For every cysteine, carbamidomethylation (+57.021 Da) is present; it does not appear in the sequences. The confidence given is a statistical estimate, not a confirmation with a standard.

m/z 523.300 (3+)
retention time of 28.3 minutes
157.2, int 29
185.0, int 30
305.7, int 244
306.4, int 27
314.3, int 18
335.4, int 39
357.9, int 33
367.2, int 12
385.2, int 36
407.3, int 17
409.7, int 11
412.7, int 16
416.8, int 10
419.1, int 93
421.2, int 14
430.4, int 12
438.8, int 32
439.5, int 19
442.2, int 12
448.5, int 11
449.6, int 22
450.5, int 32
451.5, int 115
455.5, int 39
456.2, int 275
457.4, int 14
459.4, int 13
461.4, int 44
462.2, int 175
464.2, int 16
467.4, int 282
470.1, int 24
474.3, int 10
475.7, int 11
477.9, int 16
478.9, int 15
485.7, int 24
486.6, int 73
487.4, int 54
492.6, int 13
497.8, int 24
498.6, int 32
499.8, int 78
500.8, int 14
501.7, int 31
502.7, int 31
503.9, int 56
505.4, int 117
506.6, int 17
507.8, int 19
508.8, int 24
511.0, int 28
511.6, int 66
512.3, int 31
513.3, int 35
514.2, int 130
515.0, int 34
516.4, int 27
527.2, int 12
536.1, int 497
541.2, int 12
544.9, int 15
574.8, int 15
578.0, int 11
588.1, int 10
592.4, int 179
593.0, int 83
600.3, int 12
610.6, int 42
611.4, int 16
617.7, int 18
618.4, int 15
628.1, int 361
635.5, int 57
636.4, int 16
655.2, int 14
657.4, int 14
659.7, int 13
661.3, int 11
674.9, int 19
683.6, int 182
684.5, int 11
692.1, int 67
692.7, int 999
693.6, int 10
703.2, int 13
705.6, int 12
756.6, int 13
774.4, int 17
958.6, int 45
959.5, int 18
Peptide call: AIEALHGHELR[Label:13C(6)]PGR[Label:13C(6)] (prob. 99%)
Mods: a heavy SILAC label on R11 and a heavy SILAC label on R14
Elemental formula: C55[13C]12H110N24O19
Explained intensity: 60%
Cleavages seen: 7 of 13
Ions assigned: a2 (157.2), y3 (335.4), b4 (385.2), y11+++ (419.1), y12-H2O+++ (456.2), y12+++ (462.2), y8++ (467.4), y9++ (536.1), y10++ (592.4), y5 (610.6), y5 13C (611.4), y11++ (628.1), b6 (635.5), b6 13C (636.4), y12-H2O++ (683.6), y12++ (692.7), b9 (958.6), b9 13C (959.5)

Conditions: Source species: Mus musculus. Sample details: strain: TtT/GF; material: cultured cells; silac mix: vehicle (light) and SB431542 TGFβ receptor I inhibitor (heavy); fraction: fraction 20. The digest was prepared with trypsin. Instrument: LTQ Orbitrap. Fragments were measured at unit resolution, so match them within 0.5 m/z.